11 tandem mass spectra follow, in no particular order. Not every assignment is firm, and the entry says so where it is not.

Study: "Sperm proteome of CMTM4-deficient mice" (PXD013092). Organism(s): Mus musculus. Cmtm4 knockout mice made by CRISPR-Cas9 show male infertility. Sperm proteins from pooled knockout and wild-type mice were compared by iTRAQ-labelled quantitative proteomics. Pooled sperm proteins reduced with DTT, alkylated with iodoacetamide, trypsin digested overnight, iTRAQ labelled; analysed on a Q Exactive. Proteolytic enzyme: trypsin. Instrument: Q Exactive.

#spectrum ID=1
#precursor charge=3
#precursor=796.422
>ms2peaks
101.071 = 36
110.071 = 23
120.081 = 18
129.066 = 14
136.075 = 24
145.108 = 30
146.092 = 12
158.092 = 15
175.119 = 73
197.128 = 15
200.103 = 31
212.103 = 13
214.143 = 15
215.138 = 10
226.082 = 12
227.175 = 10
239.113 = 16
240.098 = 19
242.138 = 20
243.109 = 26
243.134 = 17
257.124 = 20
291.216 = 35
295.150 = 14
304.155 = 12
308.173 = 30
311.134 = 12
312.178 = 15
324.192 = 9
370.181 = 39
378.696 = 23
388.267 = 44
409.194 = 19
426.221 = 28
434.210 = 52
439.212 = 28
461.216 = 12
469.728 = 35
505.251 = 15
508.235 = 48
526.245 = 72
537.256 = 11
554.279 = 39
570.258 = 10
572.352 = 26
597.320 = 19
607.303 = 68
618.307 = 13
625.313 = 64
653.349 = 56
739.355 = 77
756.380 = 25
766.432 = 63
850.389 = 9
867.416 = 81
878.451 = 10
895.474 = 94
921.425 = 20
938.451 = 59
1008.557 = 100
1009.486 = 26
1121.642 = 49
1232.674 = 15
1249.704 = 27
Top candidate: (itraq4)-YMSVNQAAQQLLEIVQNHR as its M+1 isotope, confident, 99%
Explained intensity: 74%
Assigned peaks: 101.071 (Imm-Q), 110.071 (Imm-H), 136.075 (Imm-Y), 145.108 (intact tag), 158.092 (y1-NH3), 175.119 (y1), 200.103 (internal QA), 215.138 (internal LE-CO), 227.175 (internal LL), 243.109 (internal NQ), 243.134 (internal LE), 257.124 (internal QQ), 295.150 (y2-NH3), 308.173 (b1), 312.178 (y2), 409.194 (y3-NH3), 426.221 (y3), 439.212 (b2), 508.235 (b3-H2O), 526.245 (b3), 537.256 (y4-NH3), 554.279 (y4), 597.320 (a4), 607.303 (b4-H2O), 625.313 (b4), 653.349 (y5), 739.355 (b5), 766.432 (y6), 850.389 (b6-NH3), 867.416 (b6), 878.451 (y7-NH3), 895.474 (y7), 921.425 (b7-NH3), 938.451 (b7), 1008.557 (y8), 1009.486 (b8), 1121.642 (y9), 1232.674 (y10-NH3), 1249.704 (y10)

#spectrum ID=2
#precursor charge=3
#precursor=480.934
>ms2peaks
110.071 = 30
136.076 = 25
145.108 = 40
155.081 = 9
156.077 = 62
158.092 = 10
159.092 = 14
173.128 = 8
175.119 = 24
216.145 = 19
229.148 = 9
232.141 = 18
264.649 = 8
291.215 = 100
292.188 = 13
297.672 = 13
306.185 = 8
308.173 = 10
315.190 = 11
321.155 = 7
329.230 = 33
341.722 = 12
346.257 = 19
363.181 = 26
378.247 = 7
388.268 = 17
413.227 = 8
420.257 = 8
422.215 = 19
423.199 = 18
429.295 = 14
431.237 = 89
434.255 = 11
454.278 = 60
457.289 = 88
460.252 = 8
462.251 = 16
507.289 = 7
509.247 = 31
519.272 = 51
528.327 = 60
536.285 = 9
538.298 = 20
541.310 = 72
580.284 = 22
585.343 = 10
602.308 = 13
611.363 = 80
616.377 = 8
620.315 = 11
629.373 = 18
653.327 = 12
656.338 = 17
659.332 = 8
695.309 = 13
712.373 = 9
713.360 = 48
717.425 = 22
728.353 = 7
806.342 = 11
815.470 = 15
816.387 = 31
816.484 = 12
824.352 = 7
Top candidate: (itraq4)-ALQATVGN(deam)SYK(itraq4), confident, 99%
Explained intensity: 45%
Assigned peaks: 136.076 (Imm-Y), 145.108 (intact tag), 216.145 (b1), 291.215 (y1), 329.230 (b2), 429.295 (a3), 454.278 (y2), 457.289 (b3), 528.327 (b4), 541.310 (y3), 611.363 (b5-H2O), 629.373 (b5), 656.338 (y4), 713.360 (y5)

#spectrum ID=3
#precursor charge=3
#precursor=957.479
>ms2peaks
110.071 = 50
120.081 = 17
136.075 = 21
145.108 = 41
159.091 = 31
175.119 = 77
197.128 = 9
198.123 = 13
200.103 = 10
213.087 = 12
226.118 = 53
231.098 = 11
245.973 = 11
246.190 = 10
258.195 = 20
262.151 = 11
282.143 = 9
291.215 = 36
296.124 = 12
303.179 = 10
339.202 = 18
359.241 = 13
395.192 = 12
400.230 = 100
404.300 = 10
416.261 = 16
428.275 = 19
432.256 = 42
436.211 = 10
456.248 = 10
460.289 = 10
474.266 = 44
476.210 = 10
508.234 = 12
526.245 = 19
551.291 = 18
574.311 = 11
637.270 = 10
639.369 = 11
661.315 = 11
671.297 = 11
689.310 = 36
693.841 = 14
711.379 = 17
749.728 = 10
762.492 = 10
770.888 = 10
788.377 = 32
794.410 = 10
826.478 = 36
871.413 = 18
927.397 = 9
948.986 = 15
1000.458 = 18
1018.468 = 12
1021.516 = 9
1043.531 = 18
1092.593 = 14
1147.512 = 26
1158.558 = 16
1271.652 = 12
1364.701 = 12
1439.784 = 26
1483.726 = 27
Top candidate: (itraq4)-MYSYVTEELPQLIN(deam)ANFPVDPQR as its M+1 isotope, probable, 85%
Explained intensity: 42%
Assigned peaks: 120.081 (Imm-F), 136.075 (Imm-Y), 145.108 (intact tag), 175.119 (y1), 303.179 (y2), 339.202 (internal LPQ), 400.230 (y3), 508.234 (b3-H2O), 526.245 (b3), 661.315 (a4), 671.297 (b4-H2O), 689.310 (b4), 711.379 (y6), 788.377 (b5), 871.413 (b6-H2O), 1000.458 (b7-H2O), 1018.468 (b7), 1043.531 (y9), 1147.512 (b8), 1158.558 (y10), 1271.652 (y11)

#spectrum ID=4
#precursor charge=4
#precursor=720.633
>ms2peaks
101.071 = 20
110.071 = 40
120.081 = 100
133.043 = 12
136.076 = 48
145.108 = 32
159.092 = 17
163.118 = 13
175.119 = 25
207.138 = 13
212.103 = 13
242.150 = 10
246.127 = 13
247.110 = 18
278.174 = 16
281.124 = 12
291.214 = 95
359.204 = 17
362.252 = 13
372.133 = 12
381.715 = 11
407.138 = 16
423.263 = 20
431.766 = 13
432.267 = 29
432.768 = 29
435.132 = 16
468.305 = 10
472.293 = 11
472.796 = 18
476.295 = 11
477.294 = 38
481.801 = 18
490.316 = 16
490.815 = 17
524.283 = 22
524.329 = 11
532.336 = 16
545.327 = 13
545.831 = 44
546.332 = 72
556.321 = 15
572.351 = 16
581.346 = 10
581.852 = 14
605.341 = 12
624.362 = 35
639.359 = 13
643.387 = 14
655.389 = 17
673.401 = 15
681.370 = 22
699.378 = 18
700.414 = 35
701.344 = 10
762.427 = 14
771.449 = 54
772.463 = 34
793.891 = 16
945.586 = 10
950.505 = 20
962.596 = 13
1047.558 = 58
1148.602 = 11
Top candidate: (itraq4)-VLSQAGALQLGADFSQTPPVDDVLHR as its M+1 isotope, likely, 75% or (itraq4)-VLSQAGALQ(deam)LGADFSQTPPVDDVLHR, unlikely, 5% or (itraq4)-VLSQAGALQLGADFSQ(deam)TPPVDDVLHR, unlikely, 5%
Assigned peaks (first sequence): 101.071 (Imm-Q), 110.071 (Imm-H), 120.081 (Imm-F), 145.108 (intact tag), 175.119 (y1), 242.150 (internal GAL), 524.283 (y9++), 524.329 (y4), 572.351 (b4), 639.359 (y5), 643.387 (b5), 700.414 (b6), 771.449 (b7), 950.505 (y8), 1047.558 (y9), 1148.602 (y10)

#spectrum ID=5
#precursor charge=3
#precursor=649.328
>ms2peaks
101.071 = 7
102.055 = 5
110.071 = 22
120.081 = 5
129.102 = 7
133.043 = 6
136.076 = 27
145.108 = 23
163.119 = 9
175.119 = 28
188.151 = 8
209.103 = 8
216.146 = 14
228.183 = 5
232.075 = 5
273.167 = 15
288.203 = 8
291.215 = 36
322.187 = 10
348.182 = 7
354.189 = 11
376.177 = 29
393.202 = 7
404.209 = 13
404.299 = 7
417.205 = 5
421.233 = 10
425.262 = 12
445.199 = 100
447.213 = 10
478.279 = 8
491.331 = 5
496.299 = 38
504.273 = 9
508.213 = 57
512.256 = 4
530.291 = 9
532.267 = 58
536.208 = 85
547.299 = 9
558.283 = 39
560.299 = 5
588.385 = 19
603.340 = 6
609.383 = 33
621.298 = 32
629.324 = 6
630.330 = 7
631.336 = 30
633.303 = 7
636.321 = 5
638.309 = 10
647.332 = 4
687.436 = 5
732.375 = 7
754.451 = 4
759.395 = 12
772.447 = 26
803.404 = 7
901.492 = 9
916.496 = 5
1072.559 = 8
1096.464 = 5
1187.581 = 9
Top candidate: (itraq4)-QMQVQN(deam)GNEYIAHLR, probable, 95%
Explained intensity: 39%
Assigned peaks: 101.071 (Imm-Q), 102.055 (Imm-E), 110.071 (Imm-H), 136.076 (Imm-Y), 145.108 (intact tag), 175.119 (y1), 273.167 (b1), 288.203 (y2), 322.187 (internal IAH), 404.209 (b2), 425.262 (y3), 496.299 (y4), 504.273 (a3), 532.267 (b3), 603.340 (a4), 609.383 (y5), 631.336 (b4), 759.395 (b5), 772.447 (y6), 901.492 (y7), 1072.559 (y9), 1187.581 (y10)

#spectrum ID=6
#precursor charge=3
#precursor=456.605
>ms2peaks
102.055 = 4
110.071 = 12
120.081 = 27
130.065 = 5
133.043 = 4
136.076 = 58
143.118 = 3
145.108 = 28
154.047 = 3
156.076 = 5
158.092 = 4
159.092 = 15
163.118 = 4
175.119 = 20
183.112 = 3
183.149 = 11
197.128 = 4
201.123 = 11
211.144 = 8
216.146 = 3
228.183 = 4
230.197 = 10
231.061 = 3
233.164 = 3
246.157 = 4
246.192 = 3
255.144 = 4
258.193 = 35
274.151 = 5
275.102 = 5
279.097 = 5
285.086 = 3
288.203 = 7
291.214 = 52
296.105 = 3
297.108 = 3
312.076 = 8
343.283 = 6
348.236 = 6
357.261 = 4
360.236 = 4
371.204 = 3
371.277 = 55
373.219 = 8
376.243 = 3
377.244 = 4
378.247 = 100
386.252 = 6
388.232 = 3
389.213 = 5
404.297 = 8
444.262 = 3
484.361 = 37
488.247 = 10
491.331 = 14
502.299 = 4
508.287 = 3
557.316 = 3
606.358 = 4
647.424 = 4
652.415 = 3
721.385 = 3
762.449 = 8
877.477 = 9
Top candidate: (itraq4)-LIIYDDLSK(itraq4), confident, 99%
Explained intensity: 64%
Assigned peaks: 136.076 (Imm-Y), 145.108 (intact tag), 183.112 (internal LS-H2O), 201.123 (internal LS), 230.197 (a1), 231.061 (internal DD), 258.193 (b1), 279.097 (internal YD), 291.214 (y1), 343.283 (a2), 360.236 (y2-H2O), 371.277 (b2), 378.247 (y2), 484.361 (b3), 491.331 (y3), 606.358 (y4), 647.424 (b4), 721.385 (y5), 762.449 (b5), 877.477 (b6)

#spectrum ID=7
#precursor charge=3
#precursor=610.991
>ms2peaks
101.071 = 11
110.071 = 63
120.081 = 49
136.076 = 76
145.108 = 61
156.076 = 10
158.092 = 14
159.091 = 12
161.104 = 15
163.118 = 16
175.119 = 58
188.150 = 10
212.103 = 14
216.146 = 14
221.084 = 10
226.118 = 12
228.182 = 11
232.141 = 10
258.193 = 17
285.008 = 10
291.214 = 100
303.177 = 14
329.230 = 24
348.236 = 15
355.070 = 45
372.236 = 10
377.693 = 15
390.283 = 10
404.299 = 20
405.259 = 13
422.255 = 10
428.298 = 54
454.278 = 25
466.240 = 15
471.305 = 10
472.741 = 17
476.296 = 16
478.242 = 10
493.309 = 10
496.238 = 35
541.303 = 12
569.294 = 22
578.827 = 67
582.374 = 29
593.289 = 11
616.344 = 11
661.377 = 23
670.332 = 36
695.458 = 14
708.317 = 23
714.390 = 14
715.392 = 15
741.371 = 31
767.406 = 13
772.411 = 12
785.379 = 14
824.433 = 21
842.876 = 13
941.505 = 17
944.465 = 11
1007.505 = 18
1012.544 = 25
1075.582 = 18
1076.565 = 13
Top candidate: (itraq4)-WTHFIDPQGQANK(itraq4) as its M+1 isotope, confident, 99%
Explained intensity: 31%
Assigned peaks: 101.071 (Imm-Q), 110.071 (Imm-H), 120.081 (Imm-F), 145.108 (intact tag), 159.091 (Imm-W), 291.214 (y1), 405.259 (y2), 472.741 (b6++), 476.296 (y3), 541.303 (a3), 569.294 (b3), 661.377 (y5), 741.371 (y12-H2O++), 772.411 (y6-NH3), 944.465 (b6)

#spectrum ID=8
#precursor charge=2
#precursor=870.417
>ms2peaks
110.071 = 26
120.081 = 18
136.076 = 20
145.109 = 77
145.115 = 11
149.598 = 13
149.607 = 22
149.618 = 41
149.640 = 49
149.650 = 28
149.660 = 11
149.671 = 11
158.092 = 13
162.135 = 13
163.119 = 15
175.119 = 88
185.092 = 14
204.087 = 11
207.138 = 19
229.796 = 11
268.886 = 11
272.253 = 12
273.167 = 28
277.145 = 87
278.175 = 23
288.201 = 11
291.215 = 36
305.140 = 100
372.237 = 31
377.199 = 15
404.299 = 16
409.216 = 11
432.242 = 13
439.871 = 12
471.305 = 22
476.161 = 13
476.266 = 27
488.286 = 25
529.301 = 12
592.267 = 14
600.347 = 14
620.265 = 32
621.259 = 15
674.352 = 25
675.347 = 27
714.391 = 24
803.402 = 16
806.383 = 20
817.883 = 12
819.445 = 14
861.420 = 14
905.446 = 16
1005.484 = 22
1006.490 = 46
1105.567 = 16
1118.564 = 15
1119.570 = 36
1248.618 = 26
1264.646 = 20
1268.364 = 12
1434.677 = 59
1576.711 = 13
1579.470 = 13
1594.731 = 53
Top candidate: (itraq4)-C(cam)WELTTEGEEIAR as its M+2 isotope, confident, 99%
Explained intensity: 37%
Assigned peaks: 145.109 (intact tag), 158.092 (y1-NH3), 175.119 (y1), 277.145 (a1), 305.140 (b1), 488.286 (y4), 592.267 (a3), 620.265 (b3), 674.352 (y6), 803.402 (y7), 1005.484 (y9), 1006.490 (y9 iso1), 1118.564 (y10), 1119.570 (y10 iso1)

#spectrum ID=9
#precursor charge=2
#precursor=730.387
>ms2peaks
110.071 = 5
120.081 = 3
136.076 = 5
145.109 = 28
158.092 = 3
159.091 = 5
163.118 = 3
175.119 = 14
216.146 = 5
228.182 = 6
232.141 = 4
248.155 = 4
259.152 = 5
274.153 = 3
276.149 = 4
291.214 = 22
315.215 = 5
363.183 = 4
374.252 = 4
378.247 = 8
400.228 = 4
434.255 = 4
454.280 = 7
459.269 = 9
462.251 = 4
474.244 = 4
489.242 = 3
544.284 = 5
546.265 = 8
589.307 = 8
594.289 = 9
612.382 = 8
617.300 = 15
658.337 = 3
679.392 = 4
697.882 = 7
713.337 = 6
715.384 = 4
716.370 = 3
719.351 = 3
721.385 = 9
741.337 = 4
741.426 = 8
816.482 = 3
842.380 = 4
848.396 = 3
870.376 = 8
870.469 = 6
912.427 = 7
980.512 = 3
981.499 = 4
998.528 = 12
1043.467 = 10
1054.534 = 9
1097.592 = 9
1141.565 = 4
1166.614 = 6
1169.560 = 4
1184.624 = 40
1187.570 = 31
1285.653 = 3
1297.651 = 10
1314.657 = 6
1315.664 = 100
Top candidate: (itraq4)-MSVQEEIVSK(itraq4) plus a sodium ion in place of a proton (+21.982 Da), site not determined, probable, 90%
Assigned peaks: 145.109 (intact tag), 248.155 (a1), 276.149 (b1), 291.214 (y1), 363.183 (b2), 378.247 (y2), 434.255 (a3), 462.251 (b3), 719.351 (b5), 721.385 (precursor-H2O++), 741.426 (y5), 842.380 (a6), 870.376 (b6), 870.469 (y6), 980.512 (y7-H2O), 981.499 (y7-NH3), 998.528 (y7), 1097.592 (y8), 1141.565 (a9), 1166.614 (y9-H2O), 1169.560 (b9), 1184.624 (y9)

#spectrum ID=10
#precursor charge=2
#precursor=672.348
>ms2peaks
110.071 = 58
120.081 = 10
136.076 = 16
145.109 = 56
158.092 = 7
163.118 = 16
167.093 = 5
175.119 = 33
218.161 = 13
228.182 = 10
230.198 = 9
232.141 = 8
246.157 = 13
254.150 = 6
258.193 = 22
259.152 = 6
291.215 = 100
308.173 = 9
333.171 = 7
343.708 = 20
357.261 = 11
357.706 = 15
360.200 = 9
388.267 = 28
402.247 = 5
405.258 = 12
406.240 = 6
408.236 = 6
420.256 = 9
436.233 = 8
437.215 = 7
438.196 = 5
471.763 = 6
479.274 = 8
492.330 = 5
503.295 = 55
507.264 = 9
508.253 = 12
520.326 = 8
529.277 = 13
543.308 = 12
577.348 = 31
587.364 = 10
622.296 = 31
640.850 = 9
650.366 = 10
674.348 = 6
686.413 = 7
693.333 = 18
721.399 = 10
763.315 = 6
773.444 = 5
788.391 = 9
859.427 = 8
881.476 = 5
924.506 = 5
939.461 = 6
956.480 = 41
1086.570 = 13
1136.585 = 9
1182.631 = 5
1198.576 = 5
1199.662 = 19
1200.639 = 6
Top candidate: (itraq4)-TNFDAFPDK(itraq4) as its M+1 isotope, confident, 99%
Explained intensity: 37%
Assigned peaks: 120.081 (Imm-F), 145.109 (intact tag), 218.161 (a1), 246.157 (b1), 291.215 (y1), 360.200 (b2), 406.240 (y2), 479.274 (a3), 503.295 (y3), 507.264 (b3), 622.296 (b4), 650.366 (y4), 693.333 (b5), 721.399 (y5)

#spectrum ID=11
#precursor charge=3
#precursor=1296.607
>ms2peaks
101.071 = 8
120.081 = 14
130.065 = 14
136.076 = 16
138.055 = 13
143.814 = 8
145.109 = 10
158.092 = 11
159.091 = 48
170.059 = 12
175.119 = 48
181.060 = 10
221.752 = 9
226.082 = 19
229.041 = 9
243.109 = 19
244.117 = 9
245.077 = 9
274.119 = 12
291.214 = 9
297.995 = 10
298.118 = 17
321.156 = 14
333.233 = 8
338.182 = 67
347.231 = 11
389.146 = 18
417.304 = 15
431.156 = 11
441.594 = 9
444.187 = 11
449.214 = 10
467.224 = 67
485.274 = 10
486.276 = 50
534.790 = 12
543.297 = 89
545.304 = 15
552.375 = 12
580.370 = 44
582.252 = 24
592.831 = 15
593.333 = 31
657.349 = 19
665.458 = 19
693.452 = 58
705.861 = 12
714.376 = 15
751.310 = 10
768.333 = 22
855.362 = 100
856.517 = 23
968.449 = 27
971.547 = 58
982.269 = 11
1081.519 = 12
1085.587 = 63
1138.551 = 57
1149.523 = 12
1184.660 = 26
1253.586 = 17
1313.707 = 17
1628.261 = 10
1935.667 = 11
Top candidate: (itraq4)-K(itraq4)YIYDNVENQWQEFDMNQDGLISWDEYR as its M+1 isotope, probable, 95%
Explained intensity: 84%
Assigned peaks: 101.071 (Imm-Q), 120.081 (Imm-F), 136.076 (Imm-Y), 145.109 (intact tag), 158.092 (y1-NH3), 159.091 (Imm-W), 175.119 (y1), 243.109 (internal NQ), 245.077 (internal DE), 274.119 (internal SW), 321.156 (y2-NH3), 338.182 (y2), 347.231 (b3++), 389.146 (internal SWD), 417.304 (b1), 431.156 (internal WDE), 444.187 (internal WQE), 449.214 (y3-H2O), 467.224 (y3), 486.276 (b5++), 534.790 (b6-NH3++), 543.297 (b6++), 552.375 (a2), 580.370 (b2), 582.252 (y4), 592.831 (b7++), 593.333 (b7++ iso1), 657.349 (b8++), 665.458 (a3), 693.452 (b3), 705.861 (b9-NH3++), 714.376 (b9++), 751.310 (y5-NH3), 768.333 (y5), 855.362 (y6), 856.517 (b4), 968.449 (y7), 971.547 (b5), 1085.587 (b6), 1138.551 (y9), 1184.660 (b7), 1253.586 (y10), 1313.707 (b8)